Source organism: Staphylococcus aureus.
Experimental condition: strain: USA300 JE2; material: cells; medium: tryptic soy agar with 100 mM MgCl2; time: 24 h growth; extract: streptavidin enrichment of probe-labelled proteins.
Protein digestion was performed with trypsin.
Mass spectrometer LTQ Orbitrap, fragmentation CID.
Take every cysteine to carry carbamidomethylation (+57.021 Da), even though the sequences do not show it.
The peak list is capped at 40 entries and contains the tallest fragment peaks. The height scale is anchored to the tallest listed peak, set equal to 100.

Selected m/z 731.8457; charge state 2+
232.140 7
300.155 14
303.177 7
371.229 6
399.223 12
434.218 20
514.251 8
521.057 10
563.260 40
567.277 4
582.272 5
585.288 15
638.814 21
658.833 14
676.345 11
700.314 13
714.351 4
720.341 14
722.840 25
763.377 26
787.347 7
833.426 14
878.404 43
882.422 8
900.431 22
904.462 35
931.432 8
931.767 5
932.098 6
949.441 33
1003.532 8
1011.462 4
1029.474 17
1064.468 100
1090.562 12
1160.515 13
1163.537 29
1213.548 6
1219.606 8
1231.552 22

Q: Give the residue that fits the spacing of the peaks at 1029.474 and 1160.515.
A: The interval measures 131.041 and matches methionine (M), residue mass 131.040.

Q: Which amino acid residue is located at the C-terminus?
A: Arginine, i.e. R.

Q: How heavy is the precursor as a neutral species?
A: From (m/z − 1.00728) × 2 we get 1461.677 Da.

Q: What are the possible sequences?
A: {"GELVDADSIEMAGR": "99%"}

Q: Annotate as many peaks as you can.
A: 1064.468 -> y10 | 878.404 -> y8 | 563.260 -> y5 | 949.441 -> y9 | 1163.537 -> y11 | 763.377 -> y7 | 722.840 -> prec-H2O²⁺ | 1231.552 -> b12 | 900.431 -> b9 | 638.814 -> y12²⁺ | 434.218 -> y4 | 1029.474 -> b10 | 585.288 -> b6 | 300.155 -> b3 | 700.314 -> b7 | 1160.515 -> b11 | 399.223 -> b4 | 676.345 -> y6 | 514.251 -> b5 | 882.422 -> b9-H2O | 931.432 -> y9-H2O | 787.347 -> b8 | 303.177 -> y3 | 232.140 -> y2 | 1213.548 -> b12-H2O | 371.229 -> a4 | 582.272 -> y11²⁺ | 567.277 -> b6-H2O | 1011.462 -> b10-H2O